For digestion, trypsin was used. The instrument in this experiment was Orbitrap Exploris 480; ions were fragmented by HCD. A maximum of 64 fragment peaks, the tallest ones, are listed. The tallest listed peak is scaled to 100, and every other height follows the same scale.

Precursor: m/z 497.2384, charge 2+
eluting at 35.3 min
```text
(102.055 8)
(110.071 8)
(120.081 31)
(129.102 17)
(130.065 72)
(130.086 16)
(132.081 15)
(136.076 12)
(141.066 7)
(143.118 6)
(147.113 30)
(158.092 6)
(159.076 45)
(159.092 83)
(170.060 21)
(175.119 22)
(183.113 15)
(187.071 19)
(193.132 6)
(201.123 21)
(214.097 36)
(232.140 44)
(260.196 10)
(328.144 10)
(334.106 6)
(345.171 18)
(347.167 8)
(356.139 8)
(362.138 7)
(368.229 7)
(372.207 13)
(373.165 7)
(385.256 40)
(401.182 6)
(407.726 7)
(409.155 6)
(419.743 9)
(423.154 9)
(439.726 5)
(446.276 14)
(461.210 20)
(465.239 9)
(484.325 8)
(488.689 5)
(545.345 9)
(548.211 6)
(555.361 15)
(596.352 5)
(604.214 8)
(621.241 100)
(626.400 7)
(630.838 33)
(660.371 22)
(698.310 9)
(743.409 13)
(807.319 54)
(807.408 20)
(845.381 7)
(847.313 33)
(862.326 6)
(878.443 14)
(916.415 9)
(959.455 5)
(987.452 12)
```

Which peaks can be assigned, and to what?
y1 147.113, y2 260.196, y3 446.276, y4 545.345, y5 660.371, y6 807.408, y7 878.443, y7++ 439.726, b2 187.071, b3 334.106, y1-H2O 129.102, y1-NH3 130.086, y6-CH4SO 743.409, y7-CH4SO++ 407.726, a2 159.076, precursor-CH4SO++ 465.239, internal M(ox)DV 362.138, internal DVW 401.182, Imm-W 159.092

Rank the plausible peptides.
N(deam)AM(ox)DVWIK, 99%

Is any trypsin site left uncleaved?
None were missed.

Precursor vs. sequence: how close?
A theoretical m/z of 497.2391 puts the error at -1.5 ppm.